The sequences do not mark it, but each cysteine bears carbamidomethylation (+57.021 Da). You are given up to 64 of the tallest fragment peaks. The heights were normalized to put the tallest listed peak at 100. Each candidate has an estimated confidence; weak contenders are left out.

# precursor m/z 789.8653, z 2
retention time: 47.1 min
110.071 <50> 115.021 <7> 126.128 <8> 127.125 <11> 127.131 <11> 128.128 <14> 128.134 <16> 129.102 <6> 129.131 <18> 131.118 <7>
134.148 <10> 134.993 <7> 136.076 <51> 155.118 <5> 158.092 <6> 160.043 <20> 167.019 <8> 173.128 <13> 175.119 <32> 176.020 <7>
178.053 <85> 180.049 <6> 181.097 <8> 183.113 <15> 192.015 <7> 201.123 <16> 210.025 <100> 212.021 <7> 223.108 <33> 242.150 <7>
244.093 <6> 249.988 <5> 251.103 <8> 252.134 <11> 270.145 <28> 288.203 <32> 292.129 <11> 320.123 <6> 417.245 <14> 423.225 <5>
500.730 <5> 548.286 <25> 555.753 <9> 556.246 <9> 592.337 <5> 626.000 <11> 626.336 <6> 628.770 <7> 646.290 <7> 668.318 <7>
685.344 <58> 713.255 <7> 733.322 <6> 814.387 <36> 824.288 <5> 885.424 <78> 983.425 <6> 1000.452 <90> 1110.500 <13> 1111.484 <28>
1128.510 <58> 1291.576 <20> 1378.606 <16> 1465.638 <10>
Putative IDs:
1) LSSYQDAEHMEIR: 99%
Modifications: none | Molecular formula: C66H103N19O24S | Calculated mass: 1577.7144 Da | Precursor mass error: +1.0 ppm | Matched intensity: 64% | Protein match: Butyrophilin-like protein 9 (Btnl9, Q8BJE2) | Residues: 61-73 | Precursor neutral mass: 1577.716 Da
Labelled peaks: y1 (175.12); y2 (288.20); y3 (417.25); y4 (548.29); y5 (685.34); y6 (814.39); y7 (885.42); y8 (1000.45); y8++ (500.73); y9 (1128.51); y10 (1291.58); y10++ (646.29); y11 (1378.61); y12 (1465.64); y12++ (733.32); b2 (201.12); y1-NH3 (158.09); y5-NH3 (668.32); y8-NH3 (983.43); y9-H2O (1110.50); y9-NH3 (1111.48); y9-H2O++ (555.75); y9-NH3++ (556.25); b2-H2O (183.11); b3-H2O (270.15); a2 (173.13); SY-CO internal (223.11); QD internal (244.09); SY internal (251.10); YQ internal (292.13); immonium H (110.07); immonium Y (136.08)

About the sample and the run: The study covers Acyrthosiphon pisum and Mus musculus. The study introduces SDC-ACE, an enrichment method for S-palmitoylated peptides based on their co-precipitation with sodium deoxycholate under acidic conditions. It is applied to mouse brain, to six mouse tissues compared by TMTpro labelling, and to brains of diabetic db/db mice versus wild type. Sample conditions: material: tissue membrane protein fraction (pooled TMT mix of six tissues); tmt channels: kidney, heart, brain, liver, brown adipose tissue, white adipose tissue (2 replicates each), tissue mixture; extract: SDC-ACE enriched de-palmitoylated peptides; method: TMTpro labelling, high pH RP fractionation, Orbitrap Exploris 480, HCD; fraction: high pH fraction 01. Digestion protease: trypsin. Ions fragmented via HCD.